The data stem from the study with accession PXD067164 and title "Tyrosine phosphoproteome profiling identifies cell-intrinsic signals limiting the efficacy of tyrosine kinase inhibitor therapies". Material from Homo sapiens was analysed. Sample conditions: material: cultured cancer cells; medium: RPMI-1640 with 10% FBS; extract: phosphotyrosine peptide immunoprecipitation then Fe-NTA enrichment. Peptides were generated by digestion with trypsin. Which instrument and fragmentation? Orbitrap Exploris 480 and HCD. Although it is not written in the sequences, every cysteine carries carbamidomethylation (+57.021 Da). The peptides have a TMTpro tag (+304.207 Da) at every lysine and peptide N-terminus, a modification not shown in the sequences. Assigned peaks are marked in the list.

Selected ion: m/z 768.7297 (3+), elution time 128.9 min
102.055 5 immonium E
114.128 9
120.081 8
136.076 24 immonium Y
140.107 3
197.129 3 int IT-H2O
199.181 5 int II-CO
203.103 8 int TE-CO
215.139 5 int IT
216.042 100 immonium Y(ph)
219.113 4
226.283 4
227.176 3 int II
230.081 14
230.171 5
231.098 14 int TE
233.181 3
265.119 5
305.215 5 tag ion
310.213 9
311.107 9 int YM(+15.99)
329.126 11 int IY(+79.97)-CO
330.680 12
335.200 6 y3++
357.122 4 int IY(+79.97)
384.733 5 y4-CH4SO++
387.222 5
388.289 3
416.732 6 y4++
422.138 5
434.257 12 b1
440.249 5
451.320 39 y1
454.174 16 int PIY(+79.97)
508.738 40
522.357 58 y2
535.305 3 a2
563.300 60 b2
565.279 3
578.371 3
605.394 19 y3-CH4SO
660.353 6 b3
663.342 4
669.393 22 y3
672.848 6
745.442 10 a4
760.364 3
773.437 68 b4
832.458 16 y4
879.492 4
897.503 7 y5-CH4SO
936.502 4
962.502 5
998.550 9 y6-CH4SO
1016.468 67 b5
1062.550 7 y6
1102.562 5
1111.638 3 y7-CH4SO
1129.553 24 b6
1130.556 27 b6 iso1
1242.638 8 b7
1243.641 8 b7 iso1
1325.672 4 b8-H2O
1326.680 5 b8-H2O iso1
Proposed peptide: EEPIY(+79.97)IITEYM(+15.99)AK
ID confidence: secure
Other contenders: none close
Precursor mass error: +0.7 ppm; Source protein: Tyrosine-protein kinase Lyn (LYN, P07948); Location: 312-324; Measured neutral mass: 2303.167 Da